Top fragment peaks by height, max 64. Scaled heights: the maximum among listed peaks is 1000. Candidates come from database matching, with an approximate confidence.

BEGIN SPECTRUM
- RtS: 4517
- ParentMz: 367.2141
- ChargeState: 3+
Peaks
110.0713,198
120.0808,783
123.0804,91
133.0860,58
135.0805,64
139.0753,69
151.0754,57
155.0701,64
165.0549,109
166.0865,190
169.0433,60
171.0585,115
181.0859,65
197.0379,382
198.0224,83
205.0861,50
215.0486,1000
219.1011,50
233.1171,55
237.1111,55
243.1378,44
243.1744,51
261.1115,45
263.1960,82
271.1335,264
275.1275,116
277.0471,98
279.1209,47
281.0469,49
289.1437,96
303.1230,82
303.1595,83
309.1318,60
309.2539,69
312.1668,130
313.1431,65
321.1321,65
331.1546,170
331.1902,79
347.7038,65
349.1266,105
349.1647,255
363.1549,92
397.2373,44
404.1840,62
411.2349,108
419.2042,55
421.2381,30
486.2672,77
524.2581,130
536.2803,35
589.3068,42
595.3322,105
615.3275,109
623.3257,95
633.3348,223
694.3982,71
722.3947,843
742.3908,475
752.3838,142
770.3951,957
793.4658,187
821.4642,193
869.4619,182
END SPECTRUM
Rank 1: THERVVVLF
How sure: 0.99
PTMs: none
Formula: C51H82N14O13
Monoisotopic mass: 1098.6186 Da
Matched intensity: 31%
Bond coverage: 5 of 8
Species: Homo sapiens
Neutral mass: 1098.620 Da
Stretches of unproven order: T1-R4
Identified fragments: 166.0865 y_1, 524.2581 b_4, 623.3257 b_5, 312.1668 b_5++, 722.3947 b_6, 821.4642 b_7, 411.2349 b_7++, 303.1595 b_5-H2O++, 595.3322 a_5, 694.3982 a_6, 793.4658 a_7, 110.0713 imm H, 120.0808 imm F

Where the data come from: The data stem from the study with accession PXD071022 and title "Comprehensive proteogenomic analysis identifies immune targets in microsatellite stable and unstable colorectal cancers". This one is from Homo sapiens. HLA class I immunopeptidomics of primary colorectal tumours was combined with matched RNA-seq. The aim was to find tumour-associated and aberrantly expressed tumour-specific antigens, and to test whether microsatellite-stable tumours are antigen poor compared with microsatellite-unstable ones. Each tumour gave one immunoprecipitation, injected twice. Experimental condition: material: primary tumor tissue (colon); clinical group: colorectal adenocarcinoma; extract: HLA class I peptides (W6/32 immunoprecipitation). No protease digestion was performed before the peptides were measured. MS/MS acquired on Orbitrap Ascend.